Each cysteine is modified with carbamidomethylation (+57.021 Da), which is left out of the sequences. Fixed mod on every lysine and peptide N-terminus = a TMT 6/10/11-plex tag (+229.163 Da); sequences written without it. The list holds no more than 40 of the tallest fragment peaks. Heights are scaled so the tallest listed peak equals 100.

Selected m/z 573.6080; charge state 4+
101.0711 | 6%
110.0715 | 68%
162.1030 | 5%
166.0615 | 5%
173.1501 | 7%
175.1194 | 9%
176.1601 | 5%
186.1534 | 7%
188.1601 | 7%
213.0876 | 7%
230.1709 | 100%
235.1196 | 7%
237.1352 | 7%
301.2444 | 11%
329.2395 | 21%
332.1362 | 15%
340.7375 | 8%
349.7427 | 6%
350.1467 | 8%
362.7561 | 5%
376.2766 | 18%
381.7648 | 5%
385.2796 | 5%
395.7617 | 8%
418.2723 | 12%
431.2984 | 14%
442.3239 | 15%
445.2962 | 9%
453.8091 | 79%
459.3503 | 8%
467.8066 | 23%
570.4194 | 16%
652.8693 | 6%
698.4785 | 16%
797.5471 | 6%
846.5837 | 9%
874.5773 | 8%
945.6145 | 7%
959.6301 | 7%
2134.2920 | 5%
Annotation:
376.28 → y(1)+ +K
874.58 → b(4)+
945.61 → b(5)+ +A
846.58 → a(4)+
101.07 → imm Q
230.17 → cleaved tag
Rank 1: SKSIAIENKEQK
Match confidence: 0.85
PTMs: only the fixed ones; Formula: C90[13C]16H183N21[15N]4O29; Precursor mass error: -0.1 ppm; Share of listed intensity explained: 25%; Protein's organism: Homo sapiens; Measured neutral mass: 2290.403 Da

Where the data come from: The sample was sourced from Homo sapiens. Sample conditions: strain: iPSC line with NKX2-1 GFP and SFTPC tdTomato reporters; material: iPSC-derived alveolar epithelial type 2 cells; genotype: doxycycline-inducible KRAS G12D in AAVS1; extract: whole proteome; tmt mix: doxycycline vs vehicle. Proteolytic enzyme: trypsin. Run on Q Exactive HF-X. The peak lists were processed by MaxQuant, which moves fragments of known charge to their 1+ m/z.